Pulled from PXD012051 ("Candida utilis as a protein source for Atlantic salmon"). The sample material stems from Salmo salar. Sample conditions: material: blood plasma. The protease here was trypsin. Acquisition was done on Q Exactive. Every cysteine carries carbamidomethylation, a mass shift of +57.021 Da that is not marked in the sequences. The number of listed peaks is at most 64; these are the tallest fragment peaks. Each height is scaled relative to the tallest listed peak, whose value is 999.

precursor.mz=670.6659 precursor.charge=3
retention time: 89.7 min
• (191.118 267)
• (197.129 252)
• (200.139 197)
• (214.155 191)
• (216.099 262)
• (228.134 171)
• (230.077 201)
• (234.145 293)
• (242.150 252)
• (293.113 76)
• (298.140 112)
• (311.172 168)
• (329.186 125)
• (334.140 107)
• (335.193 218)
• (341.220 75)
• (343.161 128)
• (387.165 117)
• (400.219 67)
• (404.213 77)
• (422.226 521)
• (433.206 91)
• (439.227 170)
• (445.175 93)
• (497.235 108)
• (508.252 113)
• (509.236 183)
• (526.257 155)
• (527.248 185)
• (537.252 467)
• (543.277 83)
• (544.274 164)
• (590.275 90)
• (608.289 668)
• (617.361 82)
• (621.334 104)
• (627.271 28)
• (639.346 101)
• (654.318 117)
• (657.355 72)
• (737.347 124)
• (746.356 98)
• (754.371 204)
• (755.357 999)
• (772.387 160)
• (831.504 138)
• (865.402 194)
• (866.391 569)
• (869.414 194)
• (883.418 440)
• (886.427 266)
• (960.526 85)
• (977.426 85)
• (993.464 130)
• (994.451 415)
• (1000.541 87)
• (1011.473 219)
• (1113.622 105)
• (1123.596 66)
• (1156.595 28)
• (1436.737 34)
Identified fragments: y2 234.145, y3 335.193, y4 422.226, y5 537.252, y6 608.289, y7 755.357, y8 883.418, y9 1011.473, b2 242.150, b3 329.186, b5 544.274, b6 657.355, b7 772.387, b8 886.427, y4-H2O 404.213, y6-H2O 590.275, y7-H2O 737.347, y8-H2O 865.402, y8-NH3 866.391, y8-H2O++ 433.206, y9-H2O 993.464, y9-NH3 994.451, y9-H2O++ 497.235, b3-H2O 311.172, b4-H2O 439.227, b5-H2O 526.257, b5-NH3 527.248, b6-H2O 639.346, b7-H2O 754.371, a2 214.155, internal-NL-CO 200.139, internal-SQ 216.099, internal-NL 228.134, internal-DN 230.077, internal-FAD 334.140, internal-LDN 343.161
Top candidate: QLSQSLDNLQQFADSTSK
Posterior probability: 99%
Other possibilities: -
Modified residues: none; Cleavages seen: 14 of 17; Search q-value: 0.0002; Neutral mass: 2008.976 Da; Order not fixed by the main ion series: Q1-L2, Q4-S5, S17-K18